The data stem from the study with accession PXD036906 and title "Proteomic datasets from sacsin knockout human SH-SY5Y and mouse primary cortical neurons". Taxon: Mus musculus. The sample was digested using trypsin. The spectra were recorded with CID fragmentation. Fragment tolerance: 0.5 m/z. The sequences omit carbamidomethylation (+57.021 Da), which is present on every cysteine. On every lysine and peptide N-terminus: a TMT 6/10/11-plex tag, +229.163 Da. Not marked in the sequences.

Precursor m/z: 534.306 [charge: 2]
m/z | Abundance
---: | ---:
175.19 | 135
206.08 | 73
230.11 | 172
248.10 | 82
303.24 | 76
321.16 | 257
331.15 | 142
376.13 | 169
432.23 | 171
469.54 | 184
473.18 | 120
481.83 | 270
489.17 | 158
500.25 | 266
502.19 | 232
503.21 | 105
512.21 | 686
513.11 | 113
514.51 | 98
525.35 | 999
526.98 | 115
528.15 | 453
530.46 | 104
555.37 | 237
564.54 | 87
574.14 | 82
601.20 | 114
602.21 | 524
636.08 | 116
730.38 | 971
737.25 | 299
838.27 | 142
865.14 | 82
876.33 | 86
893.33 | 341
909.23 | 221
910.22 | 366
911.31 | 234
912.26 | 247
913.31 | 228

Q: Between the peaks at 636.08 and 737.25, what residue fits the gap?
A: It works out to 101.17, which fits threonine (T) (residue mass 101.05).

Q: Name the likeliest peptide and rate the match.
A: TTGLQYR, 99%

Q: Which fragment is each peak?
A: 525.35 parent-18(2+), 730.38 b5, 602.21 b4, 893.33 b6, 737.25 y6, 321.16 y2-17, 432.23 b2, 489.17 b3, 331.15 b1, 175.19 y1, 636.08 y5, 876.33 b6-17, 303.24 a1

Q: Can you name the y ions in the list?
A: y1, y5 and y6.

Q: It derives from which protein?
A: Diacylglycerol lipase-beta (Daglb, Q91WC9), residues 336 to 342.

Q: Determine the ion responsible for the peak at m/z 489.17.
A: What appears at m/z 489.17 is b3, namely the first 3 residues (TTG), charge 1+.